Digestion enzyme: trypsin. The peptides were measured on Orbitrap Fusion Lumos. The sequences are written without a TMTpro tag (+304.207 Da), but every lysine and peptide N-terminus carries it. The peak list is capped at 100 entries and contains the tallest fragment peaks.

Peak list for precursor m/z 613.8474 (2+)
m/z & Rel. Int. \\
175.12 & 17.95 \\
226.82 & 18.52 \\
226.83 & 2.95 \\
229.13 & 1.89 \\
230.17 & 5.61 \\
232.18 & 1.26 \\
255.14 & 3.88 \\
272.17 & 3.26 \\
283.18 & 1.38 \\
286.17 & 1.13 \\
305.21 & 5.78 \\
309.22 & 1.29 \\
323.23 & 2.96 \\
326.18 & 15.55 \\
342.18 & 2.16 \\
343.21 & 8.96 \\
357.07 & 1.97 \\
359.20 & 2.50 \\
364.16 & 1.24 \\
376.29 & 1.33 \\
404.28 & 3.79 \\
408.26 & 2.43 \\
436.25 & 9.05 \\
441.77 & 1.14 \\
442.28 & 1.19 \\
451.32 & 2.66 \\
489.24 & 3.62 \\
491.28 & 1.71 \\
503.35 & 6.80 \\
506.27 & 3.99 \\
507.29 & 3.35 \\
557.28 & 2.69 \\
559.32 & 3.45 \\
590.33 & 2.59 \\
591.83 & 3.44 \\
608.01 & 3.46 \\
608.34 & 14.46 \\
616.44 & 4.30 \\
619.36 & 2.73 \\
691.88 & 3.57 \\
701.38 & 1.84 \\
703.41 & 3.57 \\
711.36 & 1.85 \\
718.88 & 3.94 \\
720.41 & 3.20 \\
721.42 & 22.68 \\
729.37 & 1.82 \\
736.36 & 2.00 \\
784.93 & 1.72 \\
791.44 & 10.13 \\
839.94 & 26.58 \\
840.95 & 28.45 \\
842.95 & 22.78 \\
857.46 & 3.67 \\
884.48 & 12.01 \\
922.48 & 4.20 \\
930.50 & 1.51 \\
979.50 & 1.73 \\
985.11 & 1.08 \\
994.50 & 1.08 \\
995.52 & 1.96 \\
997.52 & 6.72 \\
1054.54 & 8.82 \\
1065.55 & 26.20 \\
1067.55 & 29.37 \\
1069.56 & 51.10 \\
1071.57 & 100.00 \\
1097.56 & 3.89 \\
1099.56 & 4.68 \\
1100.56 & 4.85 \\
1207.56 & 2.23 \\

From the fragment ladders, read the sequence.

Charge 2+ and m/z 613.8474 put the neutral mass of the precursor at 1225.680 Da.

y ions, from the C-terminus, starting at water plus a proton (19.018):
y1 175.12: +156.10 = R
y3 343.21: +168.09 = a gap, perhaps A + P
y4 506.27: +163.06 = Y
y5 619.36: +113.09 = L/I
y6 720.41: +101.05 = T
y7 791.44: +71.03 = A
From the final y ion to the full peptide (MH+): 435.25 = M with the terminal +304.21

b ladder, starting at 1.007 for a proton, read from the N-terminus:
b1 436.25: +435.24 = M with the terminal +304.21
b2 507.29: +71.04 = A
b3 608.34: +101.05 = T
b4 721.42: +113.08 = L/I
b5 884.48: +163.06 = Y
From the end of the b ladder to the whole peptide (MH+, less water): 324.20 = unidentified residues

Reading, N- to C-terminus: MATLY[168.09]R (unresolved stretches are given as masses). L stands for leucine or isoleucine, which have the same mass.

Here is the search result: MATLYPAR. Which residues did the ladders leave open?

168.09: PA, 168.090 by calculation
Peptide mass: 1225.681 Da (calculated).

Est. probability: 0.99
Annotation: 175.12: y1, 343.21: y3, 506.27: y4, 619.36: y5, 720.41: y6, 791.44: y7, 436.25: b1, 507.29: b2, 608.34: b3, 721.42: b4, 884.48: b5, 229.13: y2-NH3, 326.18: y3-NH3, 489.24: y4-NH3, 590.33: b3-H2O, 703.41: b4-H2O, 408.26: a1, 286.17: int ATL, 305.21: tag ion